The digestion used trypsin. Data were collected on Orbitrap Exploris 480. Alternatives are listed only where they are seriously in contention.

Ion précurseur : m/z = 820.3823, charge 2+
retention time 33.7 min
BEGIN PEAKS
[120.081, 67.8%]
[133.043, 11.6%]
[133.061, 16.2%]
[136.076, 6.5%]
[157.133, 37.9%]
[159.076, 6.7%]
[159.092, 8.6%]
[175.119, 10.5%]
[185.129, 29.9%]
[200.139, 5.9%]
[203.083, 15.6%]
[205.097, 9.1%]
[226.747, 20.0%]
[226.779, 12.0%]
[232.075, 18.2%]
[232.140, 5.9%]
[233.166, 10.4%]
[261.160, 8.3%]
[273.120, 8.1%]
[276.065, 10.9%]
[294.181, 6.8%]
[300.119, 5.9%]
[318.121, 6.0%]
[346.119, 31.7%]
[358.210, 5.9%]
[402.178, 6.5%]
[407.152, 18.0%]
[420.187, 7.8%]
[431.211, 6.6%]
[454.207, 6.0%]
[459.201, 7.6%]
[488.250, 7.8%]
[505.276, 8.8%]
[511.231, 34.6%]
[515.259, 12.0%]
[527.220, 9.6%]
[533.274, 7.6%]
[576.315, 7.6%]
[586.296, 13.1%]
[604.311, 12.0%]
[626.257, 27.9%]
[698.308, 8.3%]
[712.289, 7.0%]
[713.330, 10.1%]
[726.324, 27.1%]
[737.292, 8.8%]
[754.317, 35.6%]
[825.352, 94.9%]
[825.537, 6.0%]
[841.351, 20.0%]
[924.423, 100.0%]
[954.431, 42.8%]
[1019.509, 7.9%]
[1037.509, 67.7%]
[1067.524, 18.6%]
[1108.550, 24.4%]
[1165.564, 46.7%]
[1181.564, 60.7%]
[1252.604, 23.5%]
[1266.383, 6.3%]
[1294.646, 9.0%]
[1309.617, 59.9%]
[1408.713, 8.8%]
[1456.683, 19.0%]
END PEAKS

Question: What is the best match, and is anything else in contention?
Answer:
#1 C[Carbamidomethyl]ANINLLDYEVC[Carbamidomethyl]R (confidence 0.99)

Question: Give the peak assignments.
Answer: {"133.043": "a1", "136.076": "Imm-Y", "175.119": "y1", "232.075": "b2", "318.121": "a3", "346.119": "b3", "459.201": "b4", "726.324": "y5", "841.351": "y6", "954.431": "y7", "1067.524": "y8", "1181.564": "y9", "1294.646": "y10"}

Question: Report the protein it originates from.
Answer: BATXSVSP10 (A0A1L8D5U9, Bothrops atrox), residues 165 to 177; the same sequence is also encoded elsewhere (other genes: 1).